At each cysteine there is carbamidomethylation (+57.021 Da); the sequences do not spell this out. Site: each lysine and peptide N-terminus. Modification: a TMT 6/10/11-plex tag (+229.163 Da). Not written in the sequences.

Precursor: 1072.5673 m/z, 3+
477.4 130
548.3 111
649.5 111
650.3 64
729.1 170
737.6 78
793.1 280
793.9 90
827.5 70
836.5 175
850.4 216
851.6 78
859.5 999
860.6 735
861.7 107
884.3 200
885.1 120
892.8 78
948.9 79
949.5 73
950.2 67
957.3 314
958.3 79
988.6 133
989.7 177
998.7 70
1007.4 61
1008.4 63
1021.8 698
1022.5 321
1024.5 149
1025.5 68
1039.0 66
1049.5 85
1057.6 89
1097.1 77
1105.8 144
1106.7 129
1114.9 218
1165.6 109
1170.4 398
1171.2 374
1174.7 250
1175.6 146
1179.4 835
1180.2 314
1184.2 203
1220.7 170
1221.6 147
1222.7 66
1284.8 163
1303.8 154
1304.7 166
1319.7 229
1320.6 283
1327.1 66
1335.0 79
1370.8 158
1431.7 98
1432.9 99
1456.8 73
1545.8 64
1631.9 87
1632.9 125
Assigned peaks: 477.4 y2 | 548.3 y3 | 649.5 y4 | 729.1 b11²⁺ | 793.1 b12²⁺ | 827.5 b13-H2O²⁺ | 836.5 b13²⁺ | 850.4 b5 | 851.6 b5 M+1 | 859.5 y6 | 957.3 b15²⁺ | 988.6 y7 | 989.7 y16-H2O²⁺ | 998.7 y16²⁺ | 1007.4 b7-NH3 | 1021.8 b16²⁺ | 1024.5 b7 | 1025.5 b7 M+1 | 1057.6 y8-H2O | 1105.8 b18-H2O²⁺ | 1114.9 b18²⁺ | 1170.4 b19-H2O²⁺ | 1174.7 y9 | 1175.6 y9 M+1 | 1179.4 b19²⁺ | 1220.7 b9 | 1221.6 b9 M+1 | 1303.8 y10 | 1319.7 b10 | 1335.0 b22²⁺ | 1431.7 y11 | 1432.9 y11 M+1 | 1456.8 b11 | 1631.9 y13
Assignment: TFQEDSSPVVHQSLQEVSEPLTATK, 99%
Modified residues: only the fixed ones
Molecular formula: C135[13C]8H229N33[15N]2O48
Monoisotopic mass: 3214.6763 Da
Mass error: +1.2 ppm
Intensity explained: 61%
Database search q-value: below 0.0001
Residues the ladder does not order: T1-D5, P8-V9, V17-S18, P20-L21, T24-K25

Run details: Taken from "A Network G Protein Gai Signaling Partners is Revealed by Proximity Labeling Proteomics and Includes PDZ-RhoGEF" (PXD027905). Species: Homo sapiens. The peptides result from digestion with trypsin. Precursors were fragmented using CID; instrument: Orbitrap Fusion. The fragment scans are low resolution (about ±0.5 m/z).